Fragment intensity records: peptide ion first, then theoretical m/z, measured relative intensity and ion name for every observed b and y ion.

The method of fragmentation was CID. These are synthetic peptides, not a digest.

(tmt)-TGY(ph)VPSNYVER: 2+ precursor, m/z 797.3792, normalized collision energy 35
```
peak(864.421, 100) "y7"
peak(730.337, 76) "b4"
peak(566.293, 32) "y4"
peak(1419.640, 32) "b10"
peak(1263.541, 31) "y10"
peak(680.336, 28) "y5"
peak(631.269, 23) "b3"
peak(963.489, 21) "y8"
peak(1028.465, 21) "b7"
peak(1290.597, 17) "b9"
peak(1191.528, 16) "b8"
peak(331.218, 14) "b1"
peak(403.230, 12) "y3"
peak(767.368, 11) "y6"
peak(632.274, 10) "y10++"
peak(304.162, 9) "y2"
peak(1206.519, 8) "y9"
peak(388.239, 7) "b2"
peak(914.422, 5) "b6"
peak(827.390, 4) "b5"
peak(603.763, 1) "y9++"
```

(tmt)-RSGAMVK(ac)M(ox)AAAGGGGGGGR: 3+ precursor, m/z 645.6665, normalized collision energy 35
```
peak(574.269, 100) "y8"
peak(610.328, 59) "b9++"
peak(501.292, 57) "b7++"
peak(716.343, 45) "y10"
peak(681.365, 39) "b11++"
peak(787.381, 33) "y11"
peak(517.248, 19) "y7"
peak(601.362, 14) "b4"
peak(709.876, 14) "b12++"
peak(831.471, 14) "b6"
peak(460.226, 11) "y6"
peak(473.303, 11) "b2"
peak(880.940, 11) "b18++"
peak(934.416, 11) "y12"
peak(602.299, 10) "y14++"
peak(823.919, 10) "b16++"
peak(732.402, 9) "b5"
peak(738.387, 9) "b13++"
peak(1001.576, 8) "b7"
peak(403.205, 6) "y5"
peak(416.239, 5) "b6++"
peak(667.819, 5) "y15++"
peak(766.897, 5) "b14++"
peak(852.430, 5) "b17++"
peak(230.617, 4) "y6++"
peak(552.764, 4) "y13++"
peak(795.408, 4) "b15++"
peak(366.705, 3) "b5++"
peak(386.271, 3) "b1"
peak(530.325, 3) "b3"
peak(703.337, 3) "y16++"
peak(1104.521, 3) "y13"
peak(346.183, 2) "y4"
peak(467.712, 2) "y12++"
peak(775.364, 2) "y18++"
peak(237.155, 1) "b2++"
peak(287.638, 1) "y8++"
peak(301.185, 1) "b4++"
peak(323.157, 1) "y9++"
peak(731.848, 1) "y17++"
```

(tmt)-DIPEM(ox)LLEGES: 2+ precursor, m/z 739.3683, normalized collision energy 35
```
peak(458.281, 100) "b2"
peak(1057.580, 82) "b7"
peak(1020.455, 55) "y9"
peak(944.496, 41) "b6"
peak(345.197, 36) "b1"
peak(1186.623, 32) "b8"
peak(684.377, 18) "b4"
peak(1243.644, 18) "b9"
peak(421.157, 14) "y4"
peak(534.241, 14) "y5"
peak(794.360, 9) "y7"
peak(831.412, 9) "b5"
peak(1133.539, 9) "y10"
peak(292.114, 5) "y3"
peak(647.325, 5) "y6"
```

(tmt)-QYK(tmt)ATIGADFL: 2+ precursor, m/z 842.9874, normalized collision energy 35
```
peak(703.906, 100) "b9++"
peak(777.440, 30) "b10++"
peak(582.845, 11) "y9++"
peak(646.392, 11) "b8++"
peak(525.821, 9) "b5++"
peak(610.874, 9) "b7++"
peak(358.229, 3) "b1"
peak(949.587, 3) "b4"
peak(1050.635, 3) "b5"
peak(1327.746, 3) "y10"
peak(664.377, 2) "y10++"
peak(807.425, 2) "y8"
peak(878.550, 2) "b3"
peak(1163.719, 2) "b6"
peak(1164.683, 2) "y9"
peak(521.292, 1) "b2"
peak(635.340, 1) "y6"
peak(736.388, 1) "y7"
peak(1220.740, 1) "b7"
peak(1406.804, 1) "b9"
```

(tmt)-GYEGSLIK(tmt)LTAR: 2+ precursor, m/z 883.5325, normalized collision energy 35
```
peak(1187.767, 100) "y9"
peak(579.298, 85) "b3"
peak(796.477, 61) "b11++"
peak(594.387, 56) "y9++"
peak(1591.946, 38) "b11"
peak(760.958, 36) "b10++"
peak(817.546, 36) "y5"
peak(710.434, 35) "b9++"
peak(836.435, 33) "b6"
peak(653.892, 32) "b8++"
peak(949.519, 31) "b7"
peak(1316.810, 31) "y10"
peak(723.351, 25) "b5"
peak(450.255, 24) "b2"
peak(930.630, 22) "y6"
peak(1043.714, 21) "y7"
peak(1130.746, 20) "y8"
peak(1479.873, 19) "y11"
peak(1306.777, 17) "b8"
peak(1419.861, 17) "b9"
peak(460.288, 15) "y4"
peak(740.440, 15) "y11++"
peak(636.319, 14) "b4"
peak(287.192, 12) "b1"
peak(1520.909, 8) "b10"
peak(347.204, 6) "y3"
peak(658.909, 6) "y10++"
peak(565.877, 5) "y8++"
peak(522.361, 4) "y7++"
peak(465.819, 2) "y6++"
```

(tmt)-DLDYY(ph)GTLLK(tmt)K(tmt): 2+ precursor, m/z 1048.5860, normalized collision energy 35
```
peak(876.491, 100) "y10++"
peak(573.308, 93) "b3"
peak(1523.864, 72) "y8"
peak(376.276, 49) "y1"
peak(762.436, 46) "y8++"
peak(733.534, 37) "y2"
peak(959.702, 34) "y4"
peak(846.618, 30) "y3"
peak(860.952, 24) "b10++"
peak(345.197, 23) "b1"
peak(1117.771, 23) "y6"
peak(1036.423, 20) "b6"
peak(1363.638, 20) "b9"
peak(1751.975, 18) "y10"
peak(979.401, 17) "b5"
peak(1720.896, 16) "b10"
peak(1638.891, 13) "y9"
peak(458.281, 11) "b2"
peak(819.949, 11) "y9++"
peak(736.371, 9) "b4"
peak(1250.554, 9) "b8"
peak(1060.749, 7) "y5"
peak(1360.801, 7) "y7"
peak(559.389, 5) "y6++"
peak(530.878, 3) "y5++"
peak(1137.470, 2) "b7"
```

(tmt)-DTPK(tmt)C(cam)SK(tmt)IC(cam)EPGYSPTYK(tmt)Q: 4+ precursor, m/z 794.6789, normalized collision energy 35
```
peak(742.062, 100) "b13+++"
peak(636.349, 59) "b10+++"
peak(771.073, 53) "b14+++"
peak(865.498, 47) "y5"
peak(768.445, 35) "y4"
peak(687.707, 29) "b12+++"
peak(1156.105, 29) "b14++"
peak(944.506, 24) "y18+++"
peak(952.530, 24) "y6"
peak(954.020, 24) "b10++"
peak(1112.589, 24) "b13++"
peak(668.700, 18) "b11+++"
peak(759.387, 18) "y15+++"
peak(345.197, 12) "b1"
peak(433.253, 12) "y5++"
peak(504.334, 12) "y2"
peak(635.337, 12) "y9++"
peak(667.398, 12) "y3"
peak(752.942, 12) "b7++"
peak(779.874, 12) "y11++"
peak(910.824, 12) "y17+++"
peak(1002.547, 12) "b11++"
peak(1031.057, 12) "b12++"
peak(1147.618, 12) "b6"
peak(1269.668, 12) "y9"
peak(539.992, 6) "b8+++"
peak(593.335, 6) "b9+++"
peak(837.106, 6) "b16+++"
peak(1010.546, 6) "b18+++"
```

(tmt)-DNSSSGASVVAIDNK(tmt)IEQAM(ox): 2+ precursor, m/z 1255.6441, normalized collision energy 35
```
peak(1432.712, 100) "b13"
peak(1173.121, 92) "b19++"
peak(1073.573, 81) "b17++"
peak(1137.603, 72) "b18++"
peak(1133.564, 64) "b10"
peak(1078.576, 58) "y7"
peak(1009.052, 47) "b16++"
peak(1034.495, 42) "b9"
peak(1204.601, 39) "b11"
peak(1193.603, 36) "y8"
peak(952.510, 33) "b15++"
peak(1317.685, 31) "b12"
peak(848.395, 25) "b7"
peak(1377.724, 25) "y10"
peak(935.427, 19) "b8"
peak(1476.793, 14) "y11"
peak(1575.861, 14) "y12"
peak(633.304, 8) "b4"
peak(720.336, 8) "b5"
peak(777.358, 8) "b6"
peak(1026.528, 8) "y18++"
peak(1306.687, 8) "y9"
peak(546.272, 6) "b3"
peak(831.950, 6) "y13++"
peak(895.980, 6) "y15++"
peak(964.534, 6) "y6"
peak(1083.549, 6) "y19++"
peak(1546.755, 6) "b14"
peak(1662.893, 6) "y13"
peak(1790.952, 3) "y15"
peak(1877.984, 3) "y16"
```

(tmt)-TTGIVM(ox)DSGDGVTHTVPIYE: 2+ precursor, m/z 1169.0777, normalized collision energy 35
```
peak(908.951, 100) "b16++"
peak(868.396, 92) "y16++"
peak(859.417, 85) "b15++"
peak(1222.582, 77) "b10"
peak(963.502, 64) "b7"
peak(818.862, 51) "y15++"
peak(1816.895, 47) "b16"
peak(521.261, 45) "y4"
peak(1374.654, 43) "y13"
peak(1115.573, 38) "y10"
peak(1378.672, 38) "b12"
peak(1014.019, 30) "b18++"
peak(701.440, 26) "b5"
peak(602.371, 25) "b4"
peak(1095.551, 25) "b19++"
peak(1479.720, 21) "b13"
peak(808.893, 17) "b14++"
peak(959.483, 13) "y8"
peak(1616.779, 11) "b14"
peak(620.329, 9) "y5"
peak(858.436, 9) "y7"
peak(1717.826, 9) "b15"
peak(489.287, 8) "b3"
peak(848.475, 8) "b6"
peak(957.477, 8) "b17++"
peak(1050.534, 8) "b8"
peak(1279.604, 8) "b11"
peak(1735.784, 8) "y16"
peak(1636.716, 6) "y15"
peak(1107.555, 4) "b9"
peak(1287.622, 4) "y12"
peak(1489.681, 4) "y14"
peak(432.266, 2) "b2"
```

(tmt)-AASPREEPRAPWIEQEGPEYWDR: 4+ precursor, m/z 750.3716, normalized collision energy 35
```
peak(942.122, 100) "b22+++"
peak(1014.982, 50) "y16++"
peak(787.399, 49) "b19+++"
peak(485.761, 37) "b7++"
peak(607.327, 31) "b14+++"
peak(639.289, 30) "y4"
peak(922.405, 28) "y7"
peak(693.027, 24) "b16+++"
peak(712.430, 23) "b5"
peak(650.013, 17) "b15+++"
peak(841.473, 16) "b6"
peak(865.384, 13) "y6"
peak(974.516, 10) "b15++"
peak(903.780, 8) "b21+++"
peak(910.486, 8) "b14++"
peak(356.719, 7) "b5++"
peak(459.276, 7) "b3"
peak(1051.448, 7) "y8"
peak(408.561, 6) "b9+++"
peak(476.225, 6) "y3"
peak(564.312, 6) "b13+++"
peak(1039.037, 6) "b16++"
peak(1180.595, 6) "b19++"
peak(526.618, 5) "b12+++"
peak(789.423, 5) "b12++"
peak(847.403, 5) "y20+++"
peak(1067.568, 5) "b8"
peak(1179.506, 5) "y9"
peak(421.240, 4) "b6++"
peak(768.331, 4) "y5"
peak(372.244, 3) "b2"
peak(845.965, 3) "b13++"
peak(888.405, 3) "y14++"
peak(900.093, 3) "y22+++"
peak(966.455, 3) "y15++"
peak(970.516, 3) "b7"
peak(1144.024, 3) "y18++"
peak(1308.549, 3) "y10"
peak(301.207, 2) "b1"
peak(433.196, 2) "y6++"
peak(612.338, 2) "b9++"
peak(696.383, 2) "b11++"
peak(1079.503, 2) "y17++"
peak(1262.127, 2) "b20++"
peak(290.146, 1) "y2"
peak(432.240, 1) "b10+++"
peak(644.639, 1) "y15+++"
peak(647.857, 1) "b10++"
peak(1704.765, 1) "y13"
```

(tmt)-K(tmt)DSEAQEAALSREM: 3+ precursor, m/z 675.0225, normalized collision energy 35
```
peak(351.731, 100) "b2++"
peak(694.875, 81) "b9++"
peak(623.838, 71) "b7++"
peak(659.356, 56) "b8++"
peak(559.316, 50) "b6++"
peak(777.392, 50) "y7"
peak(459.768, 38) "b4++"
peak(706.355, 29) "y6"
peak(495.287, 28) "b5++"
peak(906.435, 28) "y8"
peak(751.417, 24) "b10++"
peak(635.318, 22) "y5"
peak(1321.605, 22) "y12"
peak(522.234, 18) "y4"
peak(1105.531, 16) "y10"
peak(395.247, 10) "b3++"
peak(1034.494, 10) "y9"
peak(794.933, 7) "b11++"
peak(918.530, 7) "b4"
peak(989.567, 7) "b5"
peak(294.218, 4) "b1++"
peak(435.202, 4) "y3"
peak(553.269, 4) "y10++"
peak(661.306, 4) "y12++"
peak(702.455, 4) "b2"
peak(872.983, 4) "b12++"
peak(937.505, 4) "b13++"
peak(587.428, 3) "b1"
peak(617.790, 3) "y11++"
peak(1117.625, 3) "b6"
peak(1234.573, 3) "y11"
peak(1436.632, 3) "y13"
peak(789.487, 1) "b3"
```

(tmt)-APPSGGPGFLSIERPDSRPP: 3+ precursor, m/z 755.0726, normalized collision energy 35
```
peak(982.005, 100) "y19++"
peak(947.997, 15) "b17++"
peak(933.479, 12) "y18++"
peak(301.207, 11) "b1"
peak(412.722, 11) "y7++"
peak(997.530, 10) "b9"
peak(369.224, 8) "y3"
peak(850.462, 8) "b8"
peak(696.388, 7) "b6"
peak(824.437, 7) "y7"
peak(884.952, 6) "y17++"
peak(1439.773, 6) "b13"
peak(953.480, 5) "y8"
peak(633.844, 4) "y11++"
peak(639.366, 4) "b5"
peak(735.889, 4) "y13++"
peak(582.345, 3) "b4"
peak(707.378, 3) "y12++"
peak(784.415, 3) "y14++"
peak(812.926, 3) "y15++"
peak(841.436, 3) "y16++"
peak(1110.615, 3) "b10"
peak(456.257, 2) "y4"
peak(1153.596, 2) "y10"
peak(398.260, 1) "b2"
peak(477.244, 1) "y8++"
peak(577.302, 1) "y10++"
peak(668.336, 1) "y6"
peak(798.441, 1) "b14++"
peak(1066.564, 1) "y9"
peak(1197.646, 1) "b11"
peak(1310.731, 1) "b12"
```

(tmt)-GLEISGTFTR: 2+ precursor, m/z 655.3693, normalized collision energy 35
```
peak(529.318, 100) "b3"
peak(781.420, 72) "y7"
peak(887.504, 46) "b7"
peak(642.402, 38) "b4"
peak(910.463, 34) "y8"
peak(668.336, 30) "y6"
peak(1135.620, 30) "b9"
peak(729.434, 29) "b5"
peak(400.276, 25) "b2"
peak(786.456, 24) "b6"
peak(1034.572, 24) "b8"
peak(287.192, 22) "b1"
peak(581.304, 14) "y5"
peak(1023.547, 14) "y9"
peak(423.235, 5) "y3"
peak(524.283, 4) "y4"
peak(276.167, 3) "y2"
```

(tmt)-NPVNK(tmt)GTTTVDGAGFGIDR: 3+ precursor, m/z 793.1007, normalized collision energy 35
```
peak(1017.544, 100) "y18++"
peak(1102.092, 71) "b18++"
peak(344.213, 31) "b1"
peak(686.403, 22) "b9++"
peak(735.938, 22) "b10++"
peak(885.991, 20) "b14++"
peak(664.341, 19) "y6"
peak(988.036, 19) "b16++"
peak(907.427, 18) "y9"
peak(857.480, 17) "b13++"
peak(585.356, 15) "b7++"
peak(919.484, 15) "y16++"
peak(635.880, 11) "b8++"
peak(506.321, 10) "b5++"
peak(1107.543, 9) "y11"
peak(534.832, 8) "b6++"
peak(1006.495, 8) "y10"
peak(1208.591, 8) "y12"
peak(230.629, 7) "y4++"
peak(540.334, 7) "b3"
peak(821.962, 7) "b12++"
peak(862.462, 7) "y15++"
peak(654.377, 6) "b4"
peak(1366.660, 6) "y14"
peak(655.323, 5) "y13++"
peak(735.378, 5) "y7"
peak(959.525, 5) "b15++"
peak(460.251, 4) "y4"
peak(607.320, 4) "y5"
peak(1044.578, 4) "b17++"
peak(441.266, 3) "b2"
peak(1309.638, 3) "y13"
peak(969.018, 2) "y17++"
peak(1011.635, 2) "b5"
peak(1068.657, 2) "b6"
peak(290.146, 1) "y2"
peak(503.751, 1) "y10++"
peak(604.799, 1) "y12++"
peak(683.833, 1) "y14++"
peak(1169.704, 1) "b7"
```